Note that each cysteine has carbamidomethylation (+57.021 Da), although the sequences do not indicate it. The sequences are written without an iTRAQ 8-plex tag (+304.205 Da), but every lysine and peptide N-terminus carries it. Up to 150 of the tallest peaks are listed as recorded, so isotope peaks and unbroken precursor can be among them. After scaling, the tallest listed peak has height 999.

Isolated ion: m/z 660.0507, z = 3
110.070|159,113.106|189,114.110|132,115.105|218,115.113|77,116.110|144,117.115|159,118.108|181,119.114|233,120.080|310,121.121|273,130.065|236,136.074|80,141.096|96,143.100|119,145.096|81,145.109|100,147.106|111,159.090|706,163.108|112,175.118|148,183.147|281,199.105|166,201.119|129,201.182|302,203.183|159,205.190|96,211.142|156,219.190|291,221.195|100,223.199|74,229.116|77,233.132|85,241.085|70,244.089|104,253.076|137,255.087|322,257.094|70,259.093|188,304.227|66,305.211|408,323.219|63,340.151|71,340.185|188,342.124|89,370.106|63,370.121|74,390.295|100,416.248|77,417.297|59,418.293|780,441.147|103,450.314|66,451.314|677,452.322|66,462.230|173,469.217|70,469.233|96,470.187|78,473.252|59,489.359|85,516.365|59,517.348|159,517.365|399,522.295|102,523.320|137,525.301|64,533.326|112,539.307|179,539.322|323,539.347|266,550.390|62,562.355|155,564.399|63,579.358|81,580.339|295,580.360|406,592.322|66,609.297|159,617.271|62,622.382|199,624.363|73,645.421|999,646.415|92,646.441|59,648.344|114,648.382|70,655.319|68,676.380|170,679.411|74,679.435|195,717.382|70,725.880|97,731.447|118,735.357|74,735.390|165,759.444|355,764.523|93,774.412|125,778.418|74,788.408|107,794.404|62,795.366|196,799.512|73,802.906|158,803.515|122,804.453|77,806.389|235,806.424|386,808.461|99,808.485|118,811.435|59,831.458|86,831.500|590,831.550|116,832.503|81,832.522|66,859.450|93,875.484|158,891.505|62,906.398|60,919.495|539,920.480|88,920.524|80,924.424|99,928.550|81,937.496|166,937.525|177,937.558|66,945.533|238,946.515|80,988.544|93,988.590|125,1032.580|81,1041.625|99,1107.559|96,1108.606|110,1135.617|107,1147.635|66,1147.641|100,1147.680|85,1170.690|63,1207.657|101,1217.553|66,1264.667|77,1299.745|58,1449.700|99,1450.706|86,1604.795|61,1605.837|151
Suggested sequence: LVQWPIEEVEK [secure]
Modified residues: only the fixed ones | Molecular formula: C78[13C]14H148N20[15N]2O25 | Calculated mass: 1977.1396 Da | Precursor error: -4.7 ppm | Explained intensity: 38% | Cleavages seen: 10 of 10 | Residues the ladder does not order: none
Annotated peaks: tag reporter at 113.106; tag reporter at 114.110; tag reporter at 115.105; tag reporter at 115.113; tag reporter at 116.110; tag reporter at 117.115; tag reporter at 118.108; tag reporter at 119.114; tag reporter at 121.121; immonium W at 159.090; whole tag at 305.211; internal-PIE at 340.185; a1 at 390.295; b1 at 418.293; y1 at 451.314; y1 M+1 at 452.322; a2 at 489.359; b2 at 517.365; y2-H2O at 562.355; y2 at 580.360; b3 at 645.421; y3 at 679.435; y4 at 808.461; b4 at 831.500; b4 M+1 at 832.503; y5-H2O at 919.495; y5-NH3 at 920.480; b5 at 928.550; y5 at 937.525; y6-H2O at 1032.580; b6 at 1041.625; y7 at 1147.641; b7 at 1170.690

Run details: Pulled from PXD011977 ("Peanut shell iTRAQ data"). The sample material stems from Arachis hypogaea. Recorded for this sample: run type: fraction series; material: shell; extract: high-pH reversed-phase peptide fraction; itraq channels: mixed treatment conditions. The digesting enzyme was trypsin. The instrument was TripleTOF 5600.